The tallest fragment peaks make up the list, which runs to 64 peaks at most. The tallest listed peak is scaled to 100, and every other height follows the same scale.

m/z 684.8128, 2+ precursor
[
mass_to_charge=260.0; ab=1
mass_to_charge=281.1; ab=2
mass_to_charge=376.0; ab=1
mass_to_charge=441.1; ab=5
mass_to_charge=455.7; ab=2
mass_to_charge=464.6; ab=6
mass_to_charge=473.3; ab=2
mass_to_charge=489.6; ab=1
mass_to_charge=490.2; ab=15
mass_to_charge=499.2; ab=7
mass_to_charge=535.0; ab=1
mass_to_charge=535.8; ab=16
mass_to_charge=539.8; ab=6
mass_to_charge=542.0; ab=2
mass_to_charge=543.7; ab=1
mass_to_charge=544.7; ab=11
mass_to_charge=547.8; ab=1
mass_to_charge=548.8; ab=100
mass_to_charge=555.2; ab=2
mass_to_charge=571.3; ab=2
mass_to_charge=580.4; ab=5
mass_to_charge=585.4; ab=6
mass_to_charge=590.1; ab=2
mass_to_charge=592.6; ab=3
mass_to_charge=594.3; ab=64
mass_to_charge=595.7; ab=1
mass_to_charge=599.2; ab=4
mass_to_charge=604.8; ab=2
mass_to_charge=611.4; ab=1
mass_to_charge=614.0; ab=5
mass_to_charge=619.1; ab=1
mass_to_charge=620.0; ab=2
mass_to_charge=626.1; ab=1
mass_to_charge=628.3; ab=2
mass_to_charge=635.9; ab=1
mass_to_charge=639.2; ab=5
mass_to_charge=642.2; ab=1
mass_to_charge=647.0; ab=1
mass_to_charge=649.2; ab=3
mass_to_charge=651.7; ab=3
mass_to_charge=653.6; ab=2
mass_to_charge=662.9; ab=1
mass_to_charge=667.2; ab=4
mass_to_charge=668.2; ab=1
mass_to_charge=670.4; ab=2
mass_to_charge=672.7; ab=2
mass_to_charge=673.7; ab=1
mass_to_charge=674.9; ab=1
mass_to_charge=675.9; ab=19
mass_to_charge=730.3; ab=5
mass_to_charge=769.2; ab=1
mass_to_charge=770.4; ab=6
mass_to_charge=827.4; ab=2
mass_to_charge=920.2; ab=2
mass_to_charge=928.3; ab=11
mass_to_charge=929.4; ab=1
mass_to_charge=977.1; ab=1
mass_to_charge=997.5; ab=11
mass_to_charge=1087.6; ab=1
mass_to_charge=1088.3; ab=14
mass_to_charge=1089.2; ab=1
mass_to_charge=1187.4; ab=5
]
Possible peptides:
1) [TMT6plex]-FDFMGTC[Carbamidomethyl]VY (secure, 99%)
Mass error: +1.3 ppm; Bonds covered: 6 of 8; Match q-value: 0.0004; Protein match: Mucin-2 (Fcgbp, E9Q9C6); Protein positions: 852-860; Taxon: Mus musculus; Termini: one end was not made by the enzyme
Peak annotations: 675.9 -> p-H2O++; 1088.3 -> b7; 928.3 -> b6; 770.4 -> b4; 441.1 -> y3; 639.2 -> b3; 730.3 -> y6; 1187.4 -> b8; 599.2 -> y5; 281.1 -> y2; 827.4 -> b5; 1089.2 -> b7 13C; 929.4 -> b6 13C

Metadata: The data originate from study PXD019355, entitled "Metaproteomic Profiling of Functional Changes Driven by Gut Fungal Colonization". Biological source: Mus musculus. The sample: material: jejunal tissue. Enzymatic digestion was performed using trypsin. Measured on Orbitrap Fusion Lumos (CID). Fragments were measured at unit resolution, so match them within 0.5 m/z.